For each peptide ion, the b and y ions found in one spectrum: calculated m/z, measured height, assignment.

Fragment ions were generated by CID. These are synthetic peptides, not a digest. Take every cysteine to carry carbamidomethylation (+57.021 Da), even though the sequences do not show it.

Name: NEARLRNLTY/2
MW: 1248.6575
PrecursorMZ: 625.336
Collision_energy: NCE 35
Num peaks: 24
182.0812 45 y1+
244.0928 27 b2+
283.1288 85 y2+
315.1299 299 b3+
370.7117 96 b6++
390.2242 30 y6++
396.2129 17 y3+
427.7332 117 b7++
468.2747 26 y7++
471.2310 64 b4+
484.2752 30 b8++
503.7932 999 y8++
510.2558 45 y4+
534.7991 461 b9++
568.3146 52 y9++
584.3151 44 b5+
666.3569 42 y5+
740.4162 31 b6+
779.4410 92 y6+
854.4591 9 b7+
935.5421 6 y7+
967.5432 12 b8+
1006.5792 7 y8+
1068.5908 72 b9+

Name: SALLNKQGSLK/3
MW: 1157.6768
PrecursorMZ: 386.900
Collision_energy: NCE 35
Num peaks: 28
130.6021 5 y2++
147.1128 8 y1+
159.0764 78 b2+
174.1181 2 y3++
202.6288 2 y4++
260.1969 3 y2+
266.6581 8 y5++
272.1605 41 b3+
314.1949 12 b6++
330.7056 10 y6++
347.2289 4 y3+
378.2242 56 b7++
404.2504 26 y4+
406.7349 2 b8++
444.2691 256 y8++
450.2509 6 b9++
499.2875 4 b5+
500.8111 999 y9++
506.7929 3 b10++
532.3090 33 y5+
536.3297 50 y10++
627.3824 7 b6+
660.4039 4 y6+
755.4410 1 b7+
774.4468 2 y7+
812.4625 1 b8+
887.5309 1 y8+
899.4945 1 b9+

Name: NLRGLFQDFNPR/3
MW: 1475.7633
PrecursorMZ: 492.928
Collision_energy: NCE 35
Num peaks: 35
175.1190 15 y1+
192.6213 1 b3++
193.6110 4 y3++
221.1321 3 b4++
228.1343 56 b2+
267.1452 37 y4++
272.1717 233 y2+
277.6741 20 b5++
324.6586 57 y5++
351.2083 83 b6++
384.2354 55 b3+
386.2146 328 y3+
388.6879 358 y6++
415.2376 436 b7++
441.2568 21 b4+
462.2221 316 y7++
472.7511 638 b8++
518.7642 6 y8++
533.2831 448 y4+
546.2853 241 b9++
547.2749 28 y9++
554.3409 277 b5+
603.3067 102 b10++
625.3254 300 y10++
648.3100 999 y5+
651.8331 7 b11++
681.8675 47 y11++
701.4093 329 b6+
776.3686 172 y6+
829.4679 57 b7+
923.4370 22 y7+
944.4948 44 b8+
1091.5632 3 b9+
1093.5425 1 y9+
1205.6062 1 b10+